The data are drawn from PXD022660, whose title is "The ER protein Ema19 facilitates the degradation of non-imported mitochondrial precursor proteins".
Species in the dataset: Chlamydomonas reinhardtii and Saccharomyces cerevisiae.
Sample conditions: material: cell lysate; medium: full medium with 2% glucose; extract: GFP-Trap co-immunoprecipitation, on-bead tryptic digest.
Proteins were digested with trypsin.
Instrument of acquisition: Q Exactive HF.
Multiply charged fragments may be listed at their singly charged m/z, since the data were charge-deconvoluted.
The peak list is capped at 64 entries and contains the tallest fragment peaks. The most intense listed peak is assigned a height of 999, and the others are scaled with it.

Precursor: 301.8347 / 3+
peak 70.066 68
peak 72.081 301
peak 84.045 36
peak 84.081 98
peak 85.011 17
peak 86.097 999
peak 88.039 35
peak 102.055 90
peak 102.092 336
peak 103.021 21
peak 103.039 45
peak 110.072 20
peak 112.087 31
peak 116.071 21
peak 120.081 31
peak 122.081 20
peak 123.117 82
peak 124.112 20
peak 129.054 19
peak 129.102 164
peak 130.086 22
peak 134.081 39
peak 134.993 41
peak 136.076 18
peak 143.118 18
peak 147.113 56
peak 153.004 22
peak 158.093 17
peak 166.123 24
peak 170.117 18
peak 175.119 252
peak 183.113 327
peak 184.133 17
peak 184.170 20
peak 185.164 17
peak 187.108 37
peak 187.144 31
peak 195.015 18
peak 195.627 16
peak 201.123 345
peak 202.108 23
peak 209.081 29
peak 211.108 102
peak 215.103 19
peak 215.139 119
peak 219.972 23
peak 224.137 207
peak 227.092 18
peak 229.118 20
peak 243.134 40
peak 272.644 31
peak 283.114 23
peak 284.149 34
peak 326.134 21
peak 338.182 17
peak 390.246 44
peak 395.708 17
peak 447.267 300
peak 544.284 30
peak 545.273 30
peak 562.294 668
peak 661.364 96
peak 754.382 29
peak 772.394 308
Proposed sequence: LEVDGSKR
Conf.: almost certain
Modifications: none; Monoisotopic mass: 902.4821 Da; Cleavages seen: 6 of 7; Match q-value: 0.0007; Protein's organism: Saccharomyces cerevisiae; Precursor neutral mass: 902.482 Da; Residues whose order the peaks leave open: S6-K7
What each peak is: immonium V (72.081) | immonium E-H2O (84.045) | immonium K-NH3 (84.081) | immonium L/I (86.097) | immonium D (88.039) | immonium E (102.055) | immonium R-NH3 (112.087) | y1-NH3 (158.093) | y1 (175.119) | int(VD-CO) (187.108) | y3(2+) (195.627) | int(EV-CO) (201.123) | int(EV-H2O) (211.108) | int(VD) (215.103) | a2 (215.139) | y4(2+) (224.137) | int(EV) (229.118) | b2 (243.134) | y5-H2O(2+) (272.644) | y3 (390.246) | y7(2+) (395.708) | y4 (447.267) | y5-H2O (544.284) | y5-NH3 (545.273) | y5 (562.294) | y6 (661.364) | y7-H2O (772.394)